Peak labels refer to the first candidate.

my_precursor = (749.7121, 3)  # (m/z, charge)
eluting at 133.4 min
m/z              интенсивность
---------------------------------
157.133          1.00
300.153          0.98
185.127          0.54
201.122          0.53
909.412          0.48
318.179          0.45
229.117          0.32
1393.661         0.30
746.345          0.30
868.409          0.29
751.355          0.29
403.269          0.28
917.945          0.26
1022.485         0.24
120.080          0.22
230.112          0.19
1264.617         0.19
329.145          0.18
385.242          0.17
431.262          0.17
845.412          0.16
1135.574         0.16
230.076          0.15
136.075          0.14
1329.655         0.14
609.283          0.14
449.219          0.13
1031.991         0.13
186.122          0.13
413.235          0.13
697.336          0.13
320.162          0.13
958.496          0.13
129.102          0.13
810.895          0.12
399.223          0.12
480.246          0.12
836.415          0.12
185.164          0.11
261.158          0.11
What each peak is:
480.246: y4
609.283: y5 +E
746.345: y6 +H
909.412: y7 +Y
1022.485: y8 +I
1135.574: y9 +L
1264.617: y10 +E
1393.661: y11 +E
697.336: y11++
810.895: y13++ +NI
868.409: y14++ +D
917.945: y15++ +V
1031.991: y17++ +DI
185.127: b2 +AL
300.153: b3 +D
413.235: b4 +I
129.102: y1-H2O
845.412: y7-CH4SO
958.496: y8-CH4SO
1329.655: y11-CH4SO
836.415: y14-CH4SO++
157.133: a2
385.242: a4
201.122: int. LD-CO
229.117: int. LD
230.076: int. DN
329.145: int. VDN
136.075: Imm-Y
Candidate peptides:
1) ALDIVDNIEELIYHESM[+15.9949]VK, 99%
Mods: oxidation on M17 | Chemical formula: C99H159N23O34S | Monoisotopic mass: 2246.1141 Da | Matched intensity: 77% | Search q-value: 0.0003 | Protein: ABC transporter ATP-binding protein (GXM18_14700, A0ABX6J948) | Position in protein: 242-260 | Taxon: Blautia producta | Measured neutral mass: 2246.114 Da | Residues the ladder does not order: A1-L2, N7-I8, S16-K19

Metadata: The sample was taken from Blautia producta ATCC 27340 = DSM 2950. The sample: strain: DSM 2950; genome: CP039126; material: cells; time: exponential phase; medium: YCFA; extract: low-molecular-weight fraction, basic depletion (ACN/TEAB). Cleaved with trypsin. Fragmentation | HCD.